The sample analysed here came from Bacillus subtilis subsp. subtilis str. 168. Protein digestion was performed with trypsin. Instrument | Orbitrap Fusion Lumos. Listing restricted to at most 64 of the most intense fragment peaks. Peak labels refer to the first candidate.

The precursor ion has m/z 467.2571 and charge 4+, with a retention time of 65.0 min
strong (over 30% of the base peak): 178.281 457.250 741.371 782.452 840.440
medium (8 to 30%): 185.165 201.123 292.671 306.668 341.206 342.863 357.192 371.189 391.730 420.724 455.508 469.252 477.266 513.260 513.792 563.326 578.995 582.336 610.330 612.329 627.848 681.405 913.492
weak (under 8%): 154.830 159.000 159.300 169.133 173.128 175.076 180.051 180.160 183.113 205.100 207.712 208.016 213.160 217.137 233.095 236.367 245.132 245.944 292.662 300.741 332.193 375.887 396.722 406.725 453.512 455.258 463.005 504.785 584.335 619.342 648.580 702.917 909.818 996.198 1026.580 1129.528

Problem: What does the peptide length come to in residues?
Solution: Its length is 18 residues.

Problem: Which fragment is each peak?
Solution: int. TV-CO (173.128), int. TV-H2O (183.113), int. VI-CO (185.165), int. TV (201.123), int. MT-CO (205.100), int. VI (213.160), int. IM-CO (217.137), int. MT (233.095), int. IM (245.132), b6++ (306.668), y4+ (332.193), y7++ (341.206), y10+++ (342.863), b7++ (371.189), y11+++ (375.887), y8++ (391.730), b8++ (420.724), y9++ (457.250), parent-NH3++++ (463.005), y5+ (469.252), b9++ (477.266), y10-H2O++ (504.785), b5+ (513.260), y10++ (513.792), y11++ (563.326), y17+++ (578.995), y6+ (582.336), a6+ (584.335), b6+ (612.329), y12++ (627.848), y7+ (681.405), b7+ (741.371), y8+ (782.452), b8+ (840.440), y9+ (913.492), y10+ (1026.580)

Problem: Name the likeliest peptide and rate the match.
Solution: MGRPAVEVIMTVLHAGGK
Match confidence: 0.99